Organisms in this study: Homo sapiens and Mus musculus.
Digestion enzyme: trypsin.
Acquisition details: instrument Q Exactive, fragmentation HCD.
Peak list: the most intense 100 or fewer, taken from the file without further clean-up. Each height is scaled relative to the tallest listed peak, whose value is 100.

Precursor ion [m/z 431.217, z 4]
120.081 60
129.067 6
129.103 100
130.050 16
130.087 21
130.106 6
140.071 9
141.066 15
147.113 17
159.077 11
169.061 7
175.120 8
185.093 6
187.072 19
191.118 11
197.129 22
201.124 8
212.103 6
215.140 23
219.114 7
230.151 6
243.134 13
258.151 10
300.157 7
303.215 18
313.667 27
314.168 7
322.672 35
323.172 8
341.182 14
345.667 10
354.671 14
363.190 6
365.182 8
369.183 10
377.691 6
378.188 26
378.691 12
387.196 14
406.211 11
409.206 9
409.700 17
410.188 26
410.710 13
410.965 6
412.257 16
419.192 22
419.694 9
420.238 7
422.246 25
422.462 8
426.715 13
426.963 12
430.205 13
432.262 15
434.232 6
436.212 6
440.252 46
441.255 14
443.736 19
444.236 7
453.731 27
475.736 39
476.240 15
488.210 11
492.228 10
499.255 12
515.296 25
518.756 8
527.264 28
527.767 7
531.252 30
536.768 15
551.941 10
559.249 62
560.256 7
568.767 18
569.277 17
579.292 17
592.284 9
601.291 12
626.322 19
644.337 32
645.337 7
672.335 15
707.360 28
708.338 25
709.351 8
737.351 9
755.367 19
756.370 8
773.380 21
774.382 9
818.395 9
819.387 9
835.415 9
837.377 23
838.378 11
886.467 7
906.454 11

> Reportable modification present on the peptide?
Yes, it has oxidation on M11.

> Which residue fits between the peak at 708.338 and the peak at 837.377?
The match is glutamate (E): gap 129.039, residue mass 129.043.

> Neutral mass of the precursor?
M = (m/z − 1.00728) × 4 = 1720.839 Da.

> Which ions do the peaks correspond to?
147.11 [y1] | 303.22 [y2] | 579.29 [y4] | 708.34 [y5] | 354.67 [y5^2] | 837.38 [y6] | 419.19 [y6^2] | 475.74 [y7^2] | 568.77 [y9^2] | 129.10 [y1-H2O] | 130.09 [y1-NH3] | 515.30 [y4-CH4SO] | 644.34 [y5-CH4SO] | 322.67 [y5-CH4SO^2] | 345.67 [y5-H2O^2] | 773.38 [y6-CH4SO] | 387.20 [y6-CH4SO^2] | 410.19 [y6-H2O^2] | 886.47 [y7-CH4SO] | 443.74 [y7-CH4SO^2] | 531.25 [y8-H2O^2] | 536.77 [y9-CH4SO^2] | 212.10 [b2-H2O] | 341.18 [b3-NH3] | 440.25 [b4-NH3] | 377.69 [b7-H2O^2] | 434.23 [b8-H2O^2] | 426.72 [prec-H2O^4] | 426.96 [prec-NH3^4] | 300.16 [int(GEL)] | 130.11 [y1-H2O M+1] | 323.17 [y5-CH4SO^2 M+1] | 419.69 [y6^2 M+1] | 441.26 [b4-NH3 M+1] | 444.24 [y7-CH4SO^2 M+1] | 476.24 [y7^2 M+1] | 645.34 [y5-CH4SO M+1] | 774.38 [y6-CH4SO M+1] | 838.38 [y6 M+1]

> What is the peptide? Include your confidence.
QTKVEGELEEM[Oxidation]ERK [99%]
Probably co-isolated: ASRDEIFAQSKESEK (4+, m/z 431.97): 159.08 [b2] | 363.19 [y3] | 430.21 [b4] | 492.23 [y4] | 559.25 [b5] | 672.34 [b6] | 707.36 [y6] | 835.42 [y7] | 906.45 [y8]